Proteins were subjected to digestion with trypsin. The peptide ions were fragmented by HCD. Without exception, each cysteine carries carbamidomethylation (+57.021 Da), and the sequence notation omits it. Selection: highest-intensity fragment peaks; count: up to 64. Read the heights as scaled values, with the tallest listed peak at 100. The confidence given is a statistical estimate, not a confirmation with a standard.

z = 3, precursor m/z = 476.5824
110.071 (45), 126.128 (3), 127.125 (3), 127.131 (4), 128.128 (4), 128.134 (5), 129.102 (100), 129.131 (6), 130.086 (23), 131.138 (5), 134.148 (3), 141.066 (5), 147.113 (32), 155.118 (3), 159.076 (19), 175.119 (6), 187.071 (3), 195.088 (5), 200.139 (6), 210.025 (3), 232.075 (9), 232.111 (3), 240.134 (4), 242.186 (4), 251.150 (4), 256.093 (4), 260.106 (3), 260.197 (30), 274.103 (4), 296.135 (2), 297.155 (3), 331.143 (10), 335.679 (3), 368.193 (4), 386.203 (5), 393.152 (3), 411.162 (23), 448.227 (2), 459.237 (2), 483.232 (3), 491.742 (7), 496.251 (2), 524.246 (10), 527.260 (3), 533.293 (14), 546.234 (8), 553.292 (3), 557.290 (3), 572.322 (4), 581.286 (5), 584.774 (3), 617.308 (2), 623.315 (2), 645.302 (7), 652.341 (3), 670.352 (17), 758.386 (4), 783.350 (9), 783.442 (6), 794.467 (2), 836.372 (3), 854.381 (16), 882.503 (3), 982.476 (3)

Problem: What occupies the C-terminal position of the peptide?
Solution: Lysine (K)

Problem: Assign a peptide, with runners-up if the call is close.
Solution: DAKACVIHGTDLK
Certainty: firm, 99%

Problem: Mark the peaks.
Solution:
y1: 147.113
y2: 260.197
y5: 533.293
y6: 670.352
y6 2+: 335.679
y7: 783.442
y8: 882.503
y10 2+: 557.290
b2: 187.071
b4: 386.203
b5: 546.234
b6: 645.302
b7: 758.386
b8 2+: 448.227
b10 2+: 527.260
b11 2+: 584.774
y1-H2O: 129.102
y1-NH3: 130.086
y2-H2O: 242.186
y6-H2O: 652.341
b3-H2O: 297.155
b4-H2O: 368.193
a2: 159.076
a6: 617.308
internal HG: 195.088
internal AK: 200.139
internal AC: 232.075
internal CV-CO: 232.111
internal IH: 251.150
internal GTD-H2O: 256.093
internal CV: 260.106
internal GTD: 274.103
internal HGT: 296.135
internal ACV: 331.143
internal HGTD: 411.162
internal KACV: 459.237
imm H: 110.071

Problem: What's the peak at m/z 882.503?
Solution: At m/z 882.503: y8, corresponding to the last 8 residues (VIHGTDLK), charge 1+.